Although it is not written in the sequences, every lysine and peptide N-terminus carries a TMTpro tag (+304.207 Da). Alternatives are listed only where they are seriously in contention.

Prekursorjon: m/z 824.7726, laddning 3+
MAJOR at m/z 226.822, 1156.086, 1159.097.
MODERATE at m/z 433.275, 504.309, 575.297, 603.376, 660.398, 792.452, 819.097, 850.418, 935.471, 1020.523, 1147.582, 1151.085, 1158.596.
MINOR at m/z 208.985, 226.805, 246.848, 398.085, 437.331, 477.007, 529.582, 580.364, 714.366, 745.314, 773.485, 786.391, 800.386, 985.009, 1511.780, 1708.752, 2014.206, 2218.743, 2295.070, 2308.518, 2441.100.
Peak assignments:
1020.523 y(20)^2
433.275 b(1)
819.097 precursor-17^3
575.297 y(5)
850.418 y(16)^2
935.471 y(18)^2
660.398 b(4)
603.376 b(3)
504.309 b(2)
786.391 y(15)^2
985.009 y(19)^2
773.485 b(5)
714.366 y(13)^2
Sequences that fit:
  QAVGIQGSGPVNSQNRPAMTR | fairly high, 90%
Modified residues: only the fixed ones | Formula: C96[13C]7H175N33[15N]2O33S | Error: -1.1 ppm | Backbone bonds with an ion: 8 of 20 | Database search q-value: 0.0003 | Source protein: DNA primase (dnaG, Q6MR58) | Protein's organism: Bdellovibrio bacteriovorus | Measured neutral mass: 2471.296 Da

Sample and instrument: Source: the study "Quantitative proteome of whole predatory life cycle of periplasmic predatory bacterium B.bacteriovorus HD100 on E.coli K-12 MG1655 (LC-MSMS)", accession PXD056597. In terms of species, the sample is from Bdellovibrio bacteriovorus HD100. The sample: strain: HD100 and K-12 MG1655; material: cell pellet; genotype: wild type; medium: Ca/HEPES buffer. Enzyme used for proteolysis: trypsin. Spectra from Orbitrap Fusion Lumos.